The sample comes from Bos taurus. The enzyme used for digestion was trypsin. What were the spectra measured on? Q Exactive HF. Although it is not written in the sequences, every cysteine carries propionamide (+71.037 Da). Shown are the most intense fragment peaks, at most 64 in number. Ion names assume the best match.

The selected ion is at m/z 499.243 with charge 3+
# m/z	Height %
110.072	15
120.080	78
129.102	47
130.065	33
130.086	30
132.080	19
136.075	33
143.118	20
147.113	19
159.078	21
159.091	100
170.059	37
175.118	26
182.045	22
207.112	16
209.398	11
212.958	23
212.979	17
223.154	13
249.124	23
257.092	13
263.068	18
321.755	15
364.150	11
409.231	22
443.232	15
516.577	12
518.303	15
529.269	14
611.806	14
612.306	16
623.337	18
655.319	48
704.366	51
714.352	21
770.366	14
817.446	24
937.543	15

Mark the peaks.
120.080 (immonium F); 129.102 (y1-H2O); 130.086 (y1-NH3); 147.113 (y1); 159.091 (immonium W); 364.150 (int SFE); 409.231 (y7++); 518.303 (y4); 529.269 (y9-H2O++); 611.806 (y10++); 612.306 (y10++ isotope); 655.319 (y11++); 704.366 (y6); 817.446 (y7)

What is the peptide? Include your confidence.
WSFEELGEQSRK (confidence 0.99)

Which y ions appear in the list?
y1, y4, y6, y7, y10 and y11.

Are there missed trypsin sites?
1, on the C-terminal side of R11.